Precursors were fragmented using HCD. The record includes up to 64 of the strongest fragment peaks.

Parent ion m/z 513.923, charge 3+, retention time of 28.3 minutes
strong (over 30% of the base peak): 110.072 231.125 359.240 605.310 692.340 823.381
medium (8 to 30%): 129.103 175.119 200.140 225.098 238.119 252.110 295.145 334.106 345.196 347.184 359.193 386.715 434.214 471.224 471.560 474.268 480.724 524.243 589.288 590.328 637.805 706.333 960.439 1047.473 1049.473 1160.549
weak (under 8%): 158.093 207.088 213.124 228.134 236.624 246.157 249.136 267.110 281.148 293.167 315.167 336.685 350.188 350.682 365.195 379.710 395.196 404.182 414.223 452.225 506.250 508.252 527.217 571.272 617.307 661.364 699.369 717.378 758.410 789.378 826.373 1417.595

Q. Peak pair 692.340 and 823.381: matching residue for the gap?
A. The gap comes to 131.041. The residue that fits is methionine (M), residue mass 131.040.

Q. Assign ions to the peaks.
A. y1 (175.119); y2 (246.157); y3 (359.240); y4 (474.268); y5 (605.310); y6 (692.340); y7 (823.381); y8 (960.439); y8²⁺ (480.724); y9 (1047.473); y9²⁺ (524.243); y10 (1160.549); y11²⁺ (637.805); y12²⁺ (706.333); y12³⁺ (471.224); b6 (717.378); b6²⁺ (359.193); y1-NH3 (158.093); b2-NH3 (249.136); b6-H2O (699.369); b6-H2O²⁺ (350.188); b6-NH3²⁺ (350.682); b9-NH3 (1049.473); precursor-NH3³⁺ (508.252); int. NI-CO (200.140); int. SH-H2O (207.088); int. SH (225.098); int. NI (228.134); int. HN (252.110); int. NIS (315.167); int. SMD (334.106); int. HNI (365.195); int. HNIS (452.225); immonium H (110.072); y12³⁺+i (471.560)

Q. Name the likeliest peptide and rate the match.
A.
  KHNISHMSMDIAR (0.99)